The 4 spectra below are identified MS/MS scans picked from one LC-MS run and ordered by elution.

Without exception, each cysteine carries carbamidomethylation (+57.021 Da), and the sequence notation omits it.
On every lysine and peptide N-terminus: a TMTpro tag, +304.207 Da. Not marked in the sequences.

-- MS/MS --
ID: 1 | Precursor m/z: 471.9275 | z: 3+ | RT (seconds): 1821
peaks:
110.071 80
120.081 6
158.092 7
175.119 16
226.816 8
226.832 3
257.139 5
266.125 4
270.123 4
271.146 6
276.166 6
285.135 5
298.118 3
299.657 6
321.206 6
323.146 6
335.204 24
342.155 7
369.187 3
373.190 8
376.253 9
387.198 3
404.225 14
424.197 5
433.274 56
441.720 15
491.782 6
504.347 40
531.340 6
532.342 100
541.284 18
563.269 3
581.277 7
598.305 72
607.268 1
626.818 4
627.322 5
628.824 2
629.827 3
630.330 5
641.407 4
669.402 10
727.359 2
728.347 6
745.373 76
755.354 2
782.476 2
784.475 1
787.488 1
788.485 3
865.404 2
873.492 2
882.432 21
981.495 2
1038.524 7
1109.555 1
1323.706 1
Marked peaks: 110.071 immonium H; 120.081 immonium F; 158.092 y1-NH3; 175.119 y1; 257.139 int. HF-CO; 266.125 int. HQ; 271.146 y4^2; 276.166 y2; 285.135 int. HF; 299.657 y5^2; 323.146 int. GHQ; 335.204 b4^2; 342.155 int. HFG; 373.190 y6^2; 376.253 b1; 387.198 y3-NH3; 404.225 y3; 424.197 int. GHQT; 433.274 b2; 441.720 y7^2; 504.347 a3; 532.342 b3; 541.284 y4; 581.277 y5-NH3; 598.305 y5; 641.407 a4; 669.402 b4; 727.359 y6-H2O; 728.347 y6-NH3; 745.373 y6; 865.404 y7-NH3; 873.492 b6; 882.432 y7; 981.495 y8; 1038.524 y9
Suggested sequence: AGVHFGHQTR
Match confidence: 99%
Alternatives: none
Elemental formula: C56[13C]7H97N19[15N]2O16
Intensity explained: 90%
Bond coverage: 9 of 9
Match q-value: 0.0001

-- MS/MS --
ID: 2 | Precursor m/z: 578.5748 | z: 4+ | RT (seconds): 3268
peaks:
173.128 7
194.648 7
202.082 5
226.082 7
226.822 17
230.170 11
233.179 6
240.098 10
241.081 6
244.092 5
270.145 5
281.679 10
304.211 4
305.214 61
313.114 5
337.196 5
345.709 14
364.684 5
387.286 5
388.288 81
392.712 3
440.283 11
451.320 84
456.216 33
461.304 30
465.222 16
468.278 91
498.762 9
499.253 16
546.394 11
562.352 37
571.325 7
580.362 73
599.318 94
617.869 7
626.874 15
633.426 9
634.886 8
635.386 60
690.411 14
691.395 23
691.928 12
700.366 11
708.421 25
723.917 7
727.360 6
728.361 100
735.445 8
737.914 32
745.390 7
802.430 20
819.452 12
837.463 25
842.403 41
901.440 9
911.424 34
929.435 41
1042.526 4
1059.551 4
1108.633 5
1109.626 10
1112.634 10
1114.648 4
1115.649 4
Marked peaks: 202.082 int. NS; 226.082 int. EN-H2O; 244.092 int. EN; 281.679 y2-H2O^2; 305.214 intact tag; 345.709 y3-H2O^2; 440.283 a1; 451.320 y1; 468.278 b1; 546.394 int. LK; 562.352 y2-H2O; 571.325 a2; 580.362 y2; 599.318 b2; 626.874 y5-NH3^2; 633.426 int. SLK; 635.386 y5^2; 690.411 y3-H2O; 691.395 y3-NH3; 691.928 y6^2; 700.366 a3; 708.421 y3; 728.361 b3; 735.445 y7^2; 737.914 b7^2; 802.430 b8^2; 819.452 y4-H2O; 837.463 y4; 842.403 b4; 901.440 a5; 911.424 b5-H2O; 929.435 b5; 1042.526 b6
Suggested sequence: YMENSLKEQEK
Match confidence: 99%
Alternatives: none
Elemental formula: C83[13C]21H170N18[15N]6O31S
Intensity explained: 74%
Bond coverage: 10 of 10
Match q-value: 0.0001

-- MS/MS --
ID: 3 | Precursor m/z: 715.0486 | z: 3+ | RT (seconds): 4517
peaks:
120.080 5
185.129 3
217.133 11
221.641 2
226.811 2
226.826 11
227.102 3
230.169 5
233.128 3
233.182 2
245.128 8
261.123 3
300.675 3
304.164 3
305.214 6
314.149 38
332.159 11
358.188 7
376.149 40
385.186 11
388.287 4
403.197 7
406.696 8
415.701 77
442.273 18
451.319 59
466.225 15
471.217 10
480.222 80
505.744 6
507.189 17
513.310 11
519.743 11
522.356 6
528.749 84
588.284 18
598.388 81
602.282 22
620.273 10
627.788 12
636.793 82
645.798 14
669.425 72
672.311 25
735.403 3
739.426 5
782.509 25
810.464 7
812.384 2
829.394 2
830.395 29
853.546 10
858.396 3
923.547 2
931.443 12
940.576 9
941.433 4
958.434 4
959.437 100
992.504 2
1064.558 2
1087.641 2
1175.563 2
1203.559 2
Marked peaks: 120.080 immonium F; 185.129 int. AL; 217.133 int. PF-CO; 221.641 b1^2; 227.102 int. EP; 245.128 int. PF; 300.675 b3^2; 305.214 intact tag; 314.149 int. PFS-H2O; 332.159 int. PFS; 358.188 b4^2; 403.197 int. PFSA; 406.696 b5-H2O^2; 415.701 b5^2; 442.273 b1; 451.319 y1; 471.217 b6-H2O^2; 480.222 b6^2; 513.310 b2; 519.743 b7-H2O^2; 528.749 b7^2; 598.388 y2; 602.282 b8^2; 636.793 b9-H2O^2; 645.798 b9^2; 669.425 y3; 672.311 b10-H2O^2; 782.509 y4; 812.384 b5-H2O; 830.395 b5; 853.546 y5; 923.547 y6-NH3; 931.443 a6; 940.576 y6; 941.433 b6-H2O; 959.437 b6; 1087.641 y7; 1175.563 a8; 1203.559 b8
Suggested sequence: HASDDEPFSALAFK
Match confidence: 99%
Alternatives: none
Elemental formula: C85[13C]14H149N19[15N]4O29
Intensity explained: 83%
Bond coverage: 13 of 13
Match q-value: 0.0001

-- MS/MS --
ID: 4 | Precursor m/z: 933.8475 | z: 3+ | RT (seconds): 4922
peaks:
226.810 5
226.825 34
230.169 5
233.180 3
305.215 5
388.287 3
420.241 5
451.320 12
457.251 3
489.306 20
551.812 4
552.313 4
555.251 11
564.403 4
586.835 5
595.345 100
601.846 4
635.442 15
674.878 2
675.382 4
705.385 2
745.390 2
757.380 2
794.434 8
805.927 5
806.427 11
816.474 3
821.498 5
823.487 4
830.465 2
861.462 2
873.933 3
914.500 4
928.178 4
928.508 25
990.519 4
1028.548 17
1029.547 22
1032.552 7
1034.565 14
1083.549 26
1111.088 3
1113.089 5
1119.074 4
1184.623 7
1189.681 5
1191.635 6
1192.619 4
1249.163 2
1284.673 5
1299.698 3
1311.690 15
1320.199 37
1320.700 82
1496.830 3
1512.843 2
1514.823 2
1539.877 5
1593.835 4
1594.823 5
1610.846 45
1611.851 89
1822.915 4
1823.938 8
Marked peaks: 305.215 intact tag; 420.241 b1; 451.320 y1; 489.306 y6^2; 551.812 b7^2; 552.313 b7^2 iso1; 555.251 int. PDRAD; 564.403 y2; 586.835 y8-NH3^2; 595.345 y8^2; 635.442 y3; 674.878 b9^2; 705.385 b3; 805.927 b11^2; 821.498 y5; 928.178 prec-NH3^3; 1189.681 y8; 1610.846 b11; 1822.915 b13
Suggested sequence: DREGIVQVFFDPDRADALK
Match confidence: 99%
Alternatives: none
Elemental formula: C113[13C]14H201N29[15N]4O37
Intensity explained: 34%
Bond coverage: 10 of 18
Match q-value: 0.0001

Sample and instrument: Enzymatic digestion was performed using trypsin. Mass spectrometer used: Orbitrap Fusion Lumos.